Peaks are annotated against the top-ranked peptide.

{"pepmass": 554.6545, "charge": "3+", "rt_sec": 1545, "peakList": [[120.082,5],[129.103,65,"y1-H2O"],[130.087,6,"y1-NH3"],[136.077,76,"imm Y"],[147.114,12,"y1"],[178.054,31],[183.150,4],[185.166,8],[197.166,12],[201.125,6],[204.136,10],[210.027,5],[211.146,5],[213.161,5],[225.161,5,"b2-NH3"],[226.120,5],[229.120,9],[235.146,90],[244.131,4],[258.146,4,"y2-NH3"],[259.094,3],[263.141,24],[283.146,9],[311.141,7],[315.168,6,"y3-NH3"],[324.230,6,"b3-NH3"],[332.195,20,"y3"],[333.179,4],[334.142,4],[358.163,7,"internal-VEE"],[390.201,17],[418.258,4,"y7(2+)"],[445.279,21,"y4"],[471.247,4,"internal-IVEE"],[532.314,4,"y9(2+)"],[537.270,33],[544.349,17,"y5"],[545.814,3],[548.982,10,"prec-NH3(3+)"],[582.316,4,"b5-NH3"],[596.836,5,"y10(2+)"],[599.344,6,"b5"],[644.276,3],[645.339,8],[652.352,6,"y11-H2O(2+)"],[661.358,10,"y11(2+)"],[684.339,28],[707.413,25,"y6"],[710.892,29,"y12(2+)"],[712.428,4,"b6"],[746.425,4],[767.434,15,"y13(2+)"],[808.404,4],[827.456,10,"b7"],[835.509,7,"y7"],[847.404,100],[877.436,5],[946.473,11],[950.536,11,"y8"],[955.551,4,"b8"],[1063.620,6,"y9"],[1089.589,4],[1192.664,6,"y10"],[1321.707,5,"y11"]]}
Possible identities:
* KIVEELDKYVIGQK (prob. 99%)
Modified residues: none
Theoretical neutral mass: 1660.9400 Da
Precursor mass error: +1.0 ppm
Intensity explained: 47%
Backbone bonds with an ion: 12 of 13
Protein match: ATP-dependent protease ATPase subunit HslU (hslU, Q1PX11)
Precursor neutral mass: 1660.942 Da
Residues the ladder does not order: G12-Q13

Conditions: The sample material stems from Candidatus Kuenenia stuttgartensis. French press lysis, SEC (Superdex 200, 100 mM ammonium bicarbonate), GAPDH internal standard, DTT/IAA, trypsin digestion, C18 desalting, nano-LC-MS/MS on Orbitrap Fusion, 60 min gradient. Sample conditions: run type: fraction series; strain: CSTR1; material: cell extract; extract: size exclusion fraction F3 (0.5 mL); fraction: F3. The proteins underwent trypsin digestion. Spectra were recorded on Orbitrap Fusion using HCD fragmentation.